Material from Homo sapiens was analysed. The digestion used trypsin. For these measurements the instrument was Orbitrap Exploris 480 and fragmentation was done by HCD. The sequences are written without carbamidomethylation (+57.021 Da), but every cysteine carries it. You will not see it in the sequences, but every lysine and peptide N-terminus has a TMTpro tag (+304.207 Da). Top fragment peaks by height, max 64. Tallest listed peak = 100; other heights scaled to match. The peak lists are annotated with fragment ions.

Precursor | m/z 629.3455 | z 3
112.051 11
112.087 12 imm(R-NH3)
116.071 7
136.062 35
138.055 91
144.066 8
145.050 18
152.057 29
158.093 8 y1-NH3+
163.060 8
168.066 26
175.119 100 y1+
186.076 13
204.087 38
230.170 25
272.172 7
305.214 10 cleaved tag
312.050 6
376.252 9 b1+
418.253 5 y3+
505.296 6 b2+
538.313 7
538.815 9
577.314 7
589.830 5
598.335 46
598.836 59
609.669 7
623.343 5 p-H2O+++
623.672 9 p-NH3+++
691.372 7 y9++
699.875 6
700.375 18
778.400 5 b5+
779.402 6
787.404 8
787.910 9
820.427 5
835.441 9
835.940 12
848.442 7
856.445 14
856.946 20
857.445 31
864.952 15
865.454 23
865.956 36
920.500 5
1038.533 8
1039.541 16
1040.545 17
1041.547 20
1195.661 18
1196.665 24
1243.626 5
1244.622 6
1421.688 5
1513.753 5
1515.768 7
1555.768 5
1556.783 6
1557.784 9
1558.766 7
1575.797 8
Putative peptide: AEGSEKEESRR
Conf.: very high
Elemental formula: C65[13C]14H134N20[15N]4O28
Theoretical neutral mass: 1885.0150 Da
Mass error: -0.2 ppm
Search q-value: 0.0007
Taxon: Homo sapiens